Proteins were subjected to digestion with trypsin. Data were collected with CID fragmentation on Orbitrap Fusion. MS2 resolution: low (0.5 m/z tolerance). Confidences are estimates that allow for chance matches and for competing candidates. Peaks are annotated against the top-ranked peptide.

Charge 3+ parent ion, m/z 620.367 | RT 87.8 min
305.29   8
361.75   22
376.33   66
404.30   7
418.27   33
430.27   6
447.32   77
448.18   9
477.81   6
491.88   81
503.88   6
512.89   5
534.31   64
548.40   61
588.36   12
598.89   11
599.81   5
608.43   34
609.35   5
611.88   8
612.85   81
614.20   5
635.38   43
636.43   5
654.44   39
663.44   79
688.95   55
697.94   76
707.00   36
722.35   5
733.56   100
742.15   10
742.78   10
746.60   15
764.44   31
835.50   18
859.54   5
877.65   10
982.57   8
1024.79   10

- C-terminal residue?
  Lysine [K].

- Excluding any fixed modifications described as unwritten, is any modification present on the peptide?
  Yes, it has a TMT 6/10/11-plex tag on the N-terminus and a TMT 6/10/11-plex tag on K12.

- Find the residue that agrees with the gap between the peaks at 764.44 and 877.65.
  The two peaks differ by 113.21; this matches leucine or isoleucine (L/I), residue mass 113.08.

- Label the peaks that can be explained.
  305.29 b3^2, 361.75 b4^2, 376.33 y1, 418.27 b5^2, 447.32 y2, 448.18 y2+i, 491.88 b6^2, 503.88 y7-18^2, 512.89 y7^2, 534.31 y3, 548.40 b7^2, 609.35 b3, 612.85 b8^2, 635.38 y4, 636.43 y4+i, 654.44 b9-18^2, 663.44 b9^2, 697.94 b10-18^2, 707.00 b10^2, 722.35 b4, 733.56 b11-18^2, 764.44 y5, 835.50 b5, 859.54 y6-18, 877.65 y6, 982.57 b6

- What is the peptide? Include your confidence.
  [TMT6plex]-QHNLIFIETSAK[TMT6plex] (very strong)

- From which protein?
  Ras-related protein Rab-2B (PAPYR_5833, A0ABQ8UGR3), residues 138 to 149.